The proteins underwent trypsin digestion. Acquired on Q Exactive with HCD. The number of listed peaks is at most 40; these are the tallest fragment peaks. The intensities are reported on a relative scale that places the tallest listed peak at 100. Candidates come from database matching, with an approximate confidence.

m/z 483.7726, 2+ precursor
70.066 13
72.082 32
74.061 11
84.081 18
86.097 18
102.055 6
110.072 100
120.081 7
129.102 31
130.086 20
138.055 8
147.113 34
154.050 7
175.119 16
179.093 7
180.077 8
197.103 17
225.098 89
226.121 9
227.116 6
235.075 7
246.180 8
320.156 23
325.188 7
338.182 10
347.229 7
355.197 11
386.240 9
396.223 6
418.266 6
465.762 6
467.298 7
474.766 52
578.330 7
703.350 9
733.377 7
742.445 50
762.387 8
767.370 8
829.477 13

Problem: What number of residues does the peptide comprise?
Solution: A total of 9 residues.

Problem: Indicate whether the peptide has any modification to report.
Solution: The answer is no.

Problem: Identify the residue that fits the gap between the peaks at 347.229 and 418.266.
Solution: The residue matching the gap of 71.037 is alanine (A), residue mass 71.037.

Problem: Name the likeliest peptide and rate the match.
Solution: HSPQVASIK, 95%

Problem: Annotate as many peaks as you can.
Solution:
* 110.072 = imm. H
* 225.098 = b2
* 474.766 = precursor-H2O^2+
* 742.445 = y7
* 147.113 = y1
* 72.082 = imm. V
* 129.102 = y1-H2O
* 130.086 = y1-NH3
* 86.097 = imm. L/I
* 84.081 = imm. K-NH3
* 197.103 = a2
* 829.477 = y8
* 70.066 = imm. P
* 226.121 = int PQ
* 325.188 = int PQV
* 347.229 = y3
* 418.266 = y4
* 396.223 = int PQVA